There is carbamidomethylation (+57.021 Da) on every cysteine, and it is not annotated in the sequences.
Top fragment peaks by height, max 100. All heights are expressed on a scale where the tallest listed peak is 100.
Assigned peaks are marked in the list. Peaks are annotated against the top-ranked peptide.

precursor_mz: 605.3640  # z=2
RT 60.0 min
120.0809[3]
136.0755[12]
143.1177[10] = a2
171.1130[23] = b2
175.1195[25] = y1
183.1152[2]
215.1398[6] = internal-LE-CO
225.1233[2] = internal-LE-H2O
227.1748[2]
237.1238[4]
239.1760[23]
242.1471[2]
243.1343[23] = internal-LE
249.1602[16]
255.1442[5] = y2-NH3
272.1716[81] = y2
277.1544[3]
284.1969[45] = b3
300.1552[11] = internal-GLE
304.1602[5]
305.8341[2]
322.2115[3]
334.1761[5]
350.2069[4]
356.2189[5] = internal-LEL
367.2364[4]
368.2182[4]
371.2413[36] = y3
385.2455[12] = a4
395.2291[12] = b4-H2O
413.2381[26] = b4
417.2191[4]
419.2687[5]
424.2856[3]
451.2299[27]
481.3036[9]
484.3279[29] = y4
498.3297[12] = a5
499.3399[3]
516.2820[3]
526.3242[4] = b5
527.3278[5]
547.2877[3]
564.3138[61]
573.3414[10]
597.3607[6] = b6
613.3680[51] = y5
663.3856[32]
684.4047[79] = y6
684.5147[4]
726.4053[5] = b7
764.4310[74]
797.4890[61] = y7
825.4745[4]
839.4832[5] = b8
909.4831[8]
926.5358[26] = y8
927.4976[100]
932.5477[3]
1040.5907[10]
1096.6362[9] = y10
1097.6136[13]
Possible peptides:
1. LGLELAELVPR (near certain)
Calculated monoisotopic mass: 1208.7129 Da; Precursor error: +0.5 ppm; Explained intensity: 56%; Observed mass: 1208.713 Da; Order taken from the database: none

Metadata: Material from Homo sapiens was analysed. The spectra were recorded with HCD fragmentation.